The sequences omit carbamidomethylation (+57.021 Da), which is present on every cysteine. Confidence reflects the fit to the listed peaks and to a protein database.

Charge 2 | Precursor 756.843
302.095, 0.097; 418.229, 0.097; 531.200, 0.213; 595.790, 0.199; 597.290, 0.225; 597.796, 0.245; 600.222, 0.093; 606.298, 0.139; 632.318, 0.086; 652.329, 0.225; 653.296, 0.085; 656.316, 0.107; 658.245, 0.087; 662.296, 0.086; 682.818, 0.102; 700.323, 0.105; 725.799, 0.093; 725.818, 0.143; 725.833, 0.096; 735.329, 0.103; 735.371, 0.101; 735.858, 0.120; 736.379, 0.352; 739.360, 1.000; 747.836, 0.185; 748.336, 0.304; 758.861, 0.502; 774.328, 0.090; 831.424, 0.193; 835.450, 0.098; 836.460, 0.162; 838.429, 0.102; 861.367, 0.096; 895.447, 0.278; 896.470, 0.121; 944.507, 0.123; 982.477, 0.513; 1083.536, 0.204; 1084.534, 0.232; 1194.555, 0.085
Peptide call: DGEQTSGVSFSAAEK - 99%
PTMs: none
Monoisotopic mass: 1511.6740 Da
Share of listed intensity explained: 60%
Neutral mass: 1511.671 Da
Order taken from the database: D1-E3, F10-S11, A12-K15
Peak assignments:
y4: 418.23
y6: 652.33
y7: 739.36
y8: 838.43
y9: 895.45
y10: 982.48
y11: 1083.54
y12(2+): 606.30
b3: 302.10
b5: 531.20
b8: 774.33
b9: 861.37
y12-NH3: 1194.56
y12-H2O(2+): 597.29
y12-NH3(2+): 597.80
y13-NH3(2+): 662.30
b6-H2O: 600.22
p-H2O(2+): 747.84
p-NH3(2+): 748.34
y11 isotope: 1084.53

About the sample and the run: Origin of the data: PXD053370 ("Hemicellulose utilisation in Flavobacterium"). The sample was obtained from Flavobacterium sp. F52. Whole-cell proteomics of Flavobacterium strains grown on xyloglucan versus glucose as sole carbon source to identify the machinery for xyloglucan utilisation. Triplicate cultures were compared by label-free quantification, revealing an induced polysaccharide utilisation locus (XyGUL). Sample details: material: whole cells; medium: minimal A medium with glucose. The proteins had been digested by trypsin. Acquisition instrument: Orbitrap Fusion.